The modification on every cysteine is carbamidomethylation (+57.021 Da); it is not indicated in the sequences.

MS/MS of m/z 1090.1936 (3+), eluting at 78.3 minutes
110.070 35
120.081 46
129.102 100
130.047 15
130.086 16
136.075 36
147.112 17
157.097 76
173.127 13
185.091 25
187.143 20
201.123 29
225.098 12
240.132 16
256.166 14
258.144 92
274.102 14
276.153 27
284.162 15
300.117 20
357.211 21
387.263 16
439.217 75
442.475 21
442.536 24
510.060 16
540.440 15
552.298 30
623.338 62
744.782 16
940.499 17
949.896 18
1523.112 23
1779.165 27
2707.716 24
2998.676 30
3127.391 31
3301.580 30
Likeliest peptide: VGVTTDGFTIINPEHSEWTEDFAVALYEK
Estimated confidence: fairly confident
Mods: none; Formula: C149H218N34O49; Calculated monoisotopic mass: 3267.5612 Da; Precursor error: -0.7 ppm; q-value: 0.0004; Order not fixed by the main ion series: V1-G2, T5-D21, F22-V24
Fragment assignments:
110.07 immonium H
120.08 immonium F
129.10 a2
130.09 y1-NH3
136.08 immonium Y
147.11 y1
157.10 b2
173.13 internal VT-CO
201.12 internal VT
225.10 internal HS
256.17 b3
258.14 y2-H2O
274.10 internal TDG
276.15 y2
357.21 b4
439.22 y3
552.30 y4
623.34 y5
940.50 y8

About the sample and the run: The sample: material: cell pellet. Digestion enzyme: trypsin. For these measurements the instrument was Q Exactive.